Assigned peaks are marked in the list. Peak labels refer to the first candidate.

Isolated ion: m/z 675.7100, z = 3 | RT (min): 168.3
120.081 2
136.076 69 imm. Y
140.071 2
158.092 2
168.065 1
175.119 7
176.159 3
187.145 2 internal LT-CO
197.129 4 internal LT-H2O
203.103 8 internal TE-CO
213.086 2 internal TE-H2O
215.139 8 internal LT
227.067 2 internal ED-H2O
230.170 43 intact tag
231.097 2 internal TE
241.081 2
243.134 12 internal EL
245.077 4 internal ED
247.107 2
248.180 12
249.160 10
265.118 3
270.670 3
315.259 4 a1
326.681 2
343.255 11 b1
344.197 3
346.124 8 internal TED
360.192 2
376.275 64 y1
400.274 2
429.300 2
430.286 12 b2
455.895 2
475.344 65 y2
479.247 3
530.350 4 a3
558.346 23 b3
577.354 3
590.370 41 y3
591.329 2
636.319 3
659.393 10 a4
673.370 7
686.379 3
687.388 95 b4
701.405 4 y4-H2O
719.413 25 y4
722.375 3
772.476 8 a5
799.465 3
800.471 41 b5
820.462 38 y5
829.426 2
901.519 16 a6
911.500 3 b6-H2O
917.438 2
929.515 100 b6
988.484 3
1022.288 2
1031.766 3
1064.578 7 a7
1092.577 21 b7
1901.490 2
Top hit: (tmt)-LSQELEYLTEDVK(tmt) (confident, 99%)
Mass error: -0.1 ppm; Share of listed intensity explained: 88%; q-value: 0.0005; Protein: Nucleoprotein TPR (TPR, P12270); Organism: Homo sapiens; Observed mass: 2024.108 Da

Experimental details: The sample under study is from Homo sapiens. The sample: material: lung tissue; clinical group: never-smoker lung adenocarcinoma without EGFR or ALK alteration; extract: tryptic peptides, high-pH reversed-phase fraction, global proteome; fraction: 6. Digested with trypsin. Instrument: Q Exactive (fragmentation by HCD).